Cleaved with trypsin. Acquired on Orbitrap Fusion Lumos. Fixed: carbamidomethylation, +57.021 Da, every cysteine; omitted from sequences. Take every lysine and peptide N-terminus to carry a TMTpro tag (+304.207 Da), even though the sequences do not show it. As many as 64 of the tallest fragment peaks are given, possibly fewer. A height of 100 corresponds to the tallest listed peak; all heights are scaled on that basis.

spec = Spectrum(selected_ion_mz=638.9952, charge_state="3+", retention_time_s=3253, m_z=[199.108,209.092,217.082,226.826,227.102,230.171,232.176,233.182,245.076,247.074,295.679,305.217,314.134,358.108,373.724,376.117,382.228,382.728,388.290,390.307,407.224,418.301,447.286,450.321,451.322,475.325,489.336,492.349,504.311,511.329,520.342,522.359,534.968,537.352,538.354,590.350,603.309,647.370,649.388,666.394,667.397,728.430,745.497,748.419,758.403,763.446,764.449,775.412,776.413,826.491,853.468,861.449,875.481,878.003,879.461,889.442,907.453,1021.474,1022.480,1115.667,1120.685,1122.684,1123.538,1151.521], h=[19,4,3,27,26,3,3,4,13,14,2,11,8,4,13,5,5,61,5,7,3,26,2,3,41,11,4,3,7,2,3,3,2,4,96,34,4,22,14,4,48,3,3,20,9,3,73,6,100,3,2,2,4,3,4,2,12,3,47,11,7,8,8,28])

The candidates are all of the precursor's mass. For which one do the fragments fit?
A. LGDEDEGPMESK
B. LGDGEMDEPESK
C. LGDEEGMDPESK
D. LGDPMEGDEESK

Answer B: LGDGEMDEPESK.

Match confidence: 0.90
Labelled peaks:
451.322 y1 +K
538.354 y2 +S
667.397 y3 +E
764.449 y4 +P
382.728 y4^2
418.301 b1 +L
475.325 b2 +G
590.350 b3 +D
647.370 b4 +G
776.413 b5 +E
907.453 b6 +M
1022.480 b7 +D
1151.521 b8 +E
520.342 y2-H2O
649.388 y3-H2O
373.724 y4-H2O^2
875.481 y5-H2O
758.403 b5-H2O
889.442 b6-H2O
390.307 a1
748.419 a5
879.461 a6
199.108 int(EP-CO)
209.092 int(EP-H2O)
217.082 int(ES)
227.102 int(EP)
245.076 int(DE)
247.074 int(MD)
314.134 int(PES)
358.108 int(EMD-H2O)
376.117 int(EMD)
305.217 cleaved tag